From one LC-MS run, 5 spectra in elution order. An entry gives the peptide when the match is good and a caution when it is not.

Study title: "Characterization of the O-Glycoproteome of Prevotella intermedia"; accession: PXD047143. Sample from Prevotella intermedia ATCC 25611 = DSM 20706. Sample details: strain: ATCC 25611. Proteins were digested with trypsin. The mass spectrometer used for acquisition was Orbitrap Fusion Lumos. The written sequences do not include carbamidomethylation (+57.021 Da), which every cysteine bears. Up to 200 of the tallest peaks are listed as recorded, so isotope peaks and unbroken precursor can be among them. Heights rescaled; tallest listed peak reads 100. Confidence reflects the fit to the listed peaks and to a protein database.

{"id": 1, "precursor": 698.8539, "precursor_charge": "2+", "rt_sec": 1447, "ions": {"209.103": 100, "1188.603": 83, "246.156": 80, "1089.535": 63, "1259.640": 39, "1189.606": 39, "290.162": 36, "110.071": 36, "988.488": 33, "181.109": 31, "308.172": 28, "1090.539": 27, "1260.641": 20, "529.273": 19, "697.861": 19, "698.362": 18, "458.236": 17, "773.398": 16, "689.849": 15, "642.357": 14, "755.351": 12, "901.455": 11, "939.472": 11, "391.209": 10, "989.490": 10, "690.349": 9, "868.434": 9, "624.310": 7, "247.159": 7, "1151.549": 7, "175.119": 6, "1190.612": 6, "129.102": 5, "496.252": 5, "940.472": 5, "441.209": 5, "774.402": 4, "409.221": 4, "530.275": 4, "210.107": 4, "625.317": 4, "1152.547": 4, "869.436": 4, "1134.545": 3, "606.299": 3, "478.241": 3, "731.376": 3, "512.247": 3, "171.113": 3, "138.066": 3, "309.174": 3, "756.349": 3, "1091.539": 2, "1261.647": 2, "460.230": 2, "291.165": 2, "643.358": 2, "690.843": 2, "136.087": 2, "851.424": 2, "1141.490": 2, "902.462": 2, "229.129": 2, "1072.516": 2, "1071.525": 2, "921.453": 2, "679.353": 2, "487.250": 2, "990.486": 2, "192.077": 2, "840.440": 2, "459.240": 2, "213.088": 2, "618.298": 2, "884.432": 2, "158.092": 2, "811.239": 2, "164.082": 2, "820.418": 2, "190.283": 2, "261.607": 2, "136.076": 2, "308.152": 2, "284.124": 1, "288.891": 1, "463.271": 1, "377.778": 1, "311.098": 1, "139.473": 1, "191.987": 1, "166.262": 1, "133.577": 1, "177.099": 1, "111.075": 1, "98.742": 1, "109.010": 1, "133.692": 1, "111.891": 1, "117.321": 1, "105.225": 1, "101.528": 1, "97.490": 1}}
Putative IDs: unidentified

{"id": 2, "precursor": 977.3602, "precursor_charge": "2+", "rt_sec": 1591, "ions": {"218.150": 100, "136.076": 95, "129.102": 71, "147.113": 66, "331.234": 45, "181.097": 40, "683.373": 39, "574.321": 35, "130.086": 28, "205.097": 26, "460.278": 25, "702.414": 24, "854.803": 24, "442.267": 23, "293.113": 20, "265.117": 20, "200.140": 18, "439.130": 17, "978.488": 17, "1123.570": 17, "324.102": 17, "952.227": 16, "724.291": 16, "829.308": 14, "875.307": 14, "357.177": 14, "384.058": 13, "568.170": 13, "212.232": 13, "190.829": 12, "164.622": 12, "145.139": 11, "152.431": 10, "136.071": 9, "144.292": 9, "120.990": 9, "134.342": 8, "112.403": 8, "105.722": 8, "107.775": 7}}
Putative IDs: no reliable match

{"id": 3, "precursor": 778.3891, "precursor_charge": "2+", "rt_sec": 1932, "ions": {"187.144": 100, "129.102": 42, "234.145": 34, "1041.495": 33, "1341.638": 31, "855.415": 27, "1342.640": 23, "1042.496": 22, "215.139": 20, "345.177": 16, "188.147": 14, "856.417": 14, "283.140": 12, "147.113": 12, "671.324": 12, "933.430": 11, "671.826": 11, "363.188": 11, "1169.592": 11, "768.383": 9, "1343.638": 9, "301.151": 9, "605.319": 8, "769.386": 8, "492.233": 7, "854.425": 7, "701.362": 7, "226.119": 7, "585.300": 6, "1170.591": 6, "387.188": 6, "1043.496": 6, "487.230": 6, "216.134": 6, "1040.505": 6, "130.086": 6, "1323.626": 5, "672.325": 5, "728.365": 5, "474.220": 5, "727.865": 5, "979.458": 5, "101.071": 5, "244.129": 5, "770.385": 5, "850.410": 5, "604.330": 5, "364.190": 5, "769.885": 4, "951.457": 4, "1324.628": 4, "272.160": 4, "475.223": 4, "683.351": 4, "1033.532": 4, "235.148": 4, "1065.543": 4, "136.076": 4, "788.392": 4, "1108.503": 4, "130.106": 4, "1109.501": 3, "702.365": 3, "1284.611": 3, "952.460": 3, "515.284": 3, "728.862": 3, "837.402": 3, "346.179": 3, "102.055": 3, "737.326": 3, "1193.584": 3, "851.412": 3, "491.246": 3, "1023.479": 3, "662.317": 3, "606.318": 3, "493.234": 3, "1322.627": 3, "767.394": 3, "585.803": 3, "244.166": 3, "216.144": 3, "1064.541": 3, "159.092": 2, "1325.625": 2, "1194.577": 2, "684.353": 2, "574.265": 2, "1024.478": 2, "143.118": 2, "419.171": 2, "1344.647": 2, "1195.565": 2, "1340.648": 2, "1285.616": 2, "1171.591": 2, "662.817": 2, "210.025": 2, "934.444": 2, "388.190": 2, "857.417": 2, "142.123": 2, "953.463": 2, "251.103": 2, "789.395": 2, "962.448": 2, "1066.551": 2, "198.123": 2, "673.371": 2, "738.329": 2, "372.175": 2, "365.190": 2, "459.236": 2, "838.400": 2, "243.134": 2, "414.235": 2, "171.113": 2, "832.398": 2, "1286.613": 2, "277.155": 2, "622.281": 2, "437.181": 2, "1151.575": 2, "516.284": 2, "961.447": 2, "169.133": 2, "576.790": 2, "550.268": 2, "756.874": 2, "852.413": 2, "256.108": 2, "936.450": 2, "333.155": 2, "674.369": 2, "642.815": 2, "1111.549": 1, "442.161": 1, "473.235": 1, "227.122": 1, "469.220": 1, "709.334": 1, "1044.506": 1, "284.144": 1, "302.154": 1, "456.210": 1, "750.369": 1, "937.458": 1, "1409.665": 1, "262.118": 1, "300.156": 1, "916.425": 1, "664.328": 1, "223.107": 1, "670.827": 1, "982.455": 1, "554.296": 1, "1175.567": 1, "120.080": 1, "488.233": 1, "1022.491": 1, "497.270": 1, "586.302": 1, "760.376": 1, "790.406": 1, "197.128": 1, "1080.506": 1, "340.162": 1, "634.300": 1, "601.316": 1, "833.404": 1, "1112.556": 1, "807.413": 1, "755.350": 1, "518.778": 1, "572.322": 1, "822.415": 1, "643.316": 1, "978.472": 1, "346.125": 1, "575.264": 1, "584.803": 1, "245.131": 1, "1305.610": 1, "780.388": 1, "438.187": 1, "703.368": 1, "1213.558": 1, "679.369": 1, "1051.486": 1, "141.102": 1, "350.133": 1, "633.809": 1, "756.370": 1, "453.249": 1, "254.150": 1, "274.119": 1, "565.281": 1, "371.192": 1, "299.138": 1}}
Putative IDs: no reliable match
Several fragments fit a peptide of similar m/z: TIGDKWSYLQESK, charge 2, m/z 777.89; its peaks: 147.113 y1 | 215.139 b2 | 234.145 y2 | 272.160 b3 | 363.188 y3 | 387.188 b4 | 491.246 y4 | 515.284 b5 | 604.330 y5 | 701.362 b6 | 767.394 y6 | 788.392 b7 | 854.425 y7 | 951.457 b8 | 1040.505 y8 | 1064.541 b9 | 1340.648 y11

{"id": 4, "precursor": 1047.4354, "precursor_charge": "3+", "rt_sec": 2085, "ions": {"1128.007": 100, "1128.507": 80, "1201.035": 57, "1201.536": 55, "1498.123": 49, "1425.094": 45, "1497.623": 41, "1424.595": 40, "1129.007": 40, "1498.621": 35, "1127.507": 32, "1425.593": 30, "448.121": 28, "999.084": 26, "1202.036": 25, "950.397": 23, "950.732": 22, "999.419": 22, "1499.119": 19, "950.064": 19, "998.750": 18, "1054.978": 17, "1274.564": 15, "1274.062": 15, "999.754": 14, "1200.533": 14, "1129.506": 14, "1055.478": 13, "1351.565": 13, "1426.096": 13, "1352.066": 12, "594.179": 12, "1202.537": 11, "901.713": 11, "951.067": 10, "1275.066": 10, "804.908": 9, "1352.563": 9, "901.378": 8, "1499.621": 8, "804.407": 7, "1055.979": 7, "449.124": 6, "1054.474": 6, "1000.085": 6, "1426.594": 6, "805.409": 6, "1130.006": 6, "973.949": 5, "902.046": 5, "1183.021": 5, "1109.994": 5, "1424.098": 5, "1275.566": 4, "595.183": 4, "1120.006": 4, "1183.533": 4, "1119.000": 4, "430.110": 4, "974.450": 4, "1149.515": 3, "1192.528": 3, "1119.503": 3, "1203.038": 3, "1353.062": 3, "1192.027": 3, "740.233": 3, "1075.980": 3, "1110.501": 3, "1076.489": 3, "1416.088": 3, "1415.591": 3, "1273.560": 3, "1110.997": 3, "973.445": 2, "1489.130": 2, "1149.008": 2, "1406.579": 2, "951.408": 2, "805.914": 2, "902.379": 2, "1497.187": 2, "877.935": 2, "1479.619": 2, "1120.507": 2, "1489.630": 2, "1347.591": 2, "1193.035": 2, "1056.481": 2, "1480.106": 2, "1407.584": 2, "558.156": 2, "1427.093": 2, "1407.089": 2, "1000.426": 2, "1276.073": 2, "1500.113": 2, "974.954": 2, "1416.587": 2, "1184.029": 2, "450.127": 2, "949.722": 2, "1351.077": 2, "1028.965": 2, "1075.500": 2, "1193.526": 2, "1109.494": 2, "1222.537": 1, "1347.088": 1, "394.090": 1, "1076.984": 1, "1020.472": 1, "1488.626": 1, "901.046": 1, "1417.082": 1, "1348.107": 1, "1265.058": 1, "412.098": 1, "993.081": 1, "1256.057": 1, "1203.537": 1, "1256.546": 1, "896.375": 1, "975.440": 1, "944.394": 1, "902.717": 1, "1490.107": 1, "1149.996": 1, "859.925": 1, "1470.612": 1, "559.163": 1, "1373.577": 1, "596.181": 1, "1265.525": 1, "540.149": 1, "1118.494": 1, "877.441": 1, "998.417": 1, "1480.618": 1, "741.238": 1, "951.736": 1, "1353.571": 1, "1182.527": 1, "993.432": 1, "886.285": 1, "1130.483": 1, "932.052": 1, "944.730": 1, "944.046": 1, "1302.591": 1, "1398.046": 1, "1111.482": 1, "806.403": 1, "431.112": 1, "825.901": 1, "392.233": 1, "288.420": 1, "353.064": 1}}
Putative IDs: no peptide assigned

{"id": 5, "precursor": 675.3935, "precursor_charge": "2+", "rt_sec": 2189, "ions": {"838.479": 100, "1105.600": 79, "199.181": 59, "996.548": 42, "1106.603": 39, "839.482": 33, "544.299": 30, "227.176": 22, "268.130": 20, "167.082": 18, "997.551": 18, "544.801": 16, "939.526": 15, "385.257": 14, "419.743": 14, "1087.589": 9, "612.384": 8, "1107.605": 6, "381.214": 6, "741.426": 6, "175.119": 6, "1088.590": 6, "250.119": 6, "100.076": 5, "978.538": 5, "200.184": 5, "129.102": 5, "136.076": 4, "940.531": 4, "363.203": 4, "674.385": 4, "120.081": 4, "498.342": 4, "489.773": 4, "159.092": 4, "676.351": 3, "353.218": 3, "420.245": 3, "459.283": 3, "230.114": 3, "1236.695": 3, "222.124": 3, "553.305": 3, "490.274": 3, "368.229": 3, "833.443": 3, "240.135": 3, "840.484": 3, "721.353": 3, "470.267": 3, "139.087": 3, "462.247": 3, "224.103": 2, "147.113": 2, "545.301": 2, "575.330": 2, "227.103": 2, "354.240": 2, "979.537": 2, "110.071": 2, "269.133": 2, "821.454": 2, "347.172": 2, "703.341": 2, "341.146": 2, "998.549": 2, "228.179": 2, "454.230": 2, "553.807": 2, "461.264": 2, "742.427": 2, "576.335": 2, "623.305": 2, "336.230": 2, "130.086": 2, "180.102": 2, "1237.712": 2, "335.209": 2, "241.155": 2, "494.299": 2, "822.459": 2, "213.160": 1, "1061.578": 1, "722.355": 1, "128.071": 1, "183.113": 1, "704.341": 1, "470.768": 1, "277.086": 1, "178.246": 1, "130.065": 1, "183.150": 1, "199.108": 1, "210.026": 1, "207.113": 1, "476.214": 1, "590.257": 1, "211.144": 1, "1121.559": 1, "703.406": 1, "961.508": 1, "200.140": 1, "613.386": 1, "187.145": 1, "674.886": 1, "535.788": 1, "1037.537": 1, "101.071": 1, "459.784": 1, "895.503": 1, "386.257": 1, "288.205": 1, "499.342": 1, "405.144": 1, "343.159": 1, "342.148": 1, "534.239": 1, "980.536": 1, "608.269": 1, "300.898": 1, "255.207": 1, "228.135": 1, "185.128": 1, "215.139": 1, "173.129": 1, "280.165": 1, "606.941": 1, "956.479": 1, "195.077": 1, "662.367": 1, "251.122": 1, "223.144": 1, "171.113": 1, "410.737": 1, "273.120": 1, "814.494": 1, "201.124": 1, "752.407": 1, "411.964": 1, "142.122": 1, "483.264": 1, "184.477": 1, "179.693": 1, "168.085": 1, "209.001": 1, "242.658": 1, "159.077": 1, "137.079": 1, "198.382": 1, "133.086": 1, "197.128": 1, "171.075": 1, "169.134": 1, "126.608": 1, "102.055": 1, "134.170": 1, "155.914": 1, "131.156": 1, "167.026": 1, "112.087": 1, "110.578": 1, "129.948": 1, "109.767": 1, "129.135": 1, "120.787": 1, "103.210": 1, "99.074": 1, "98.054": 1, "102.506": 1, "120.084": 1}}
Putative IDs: no peptide assigned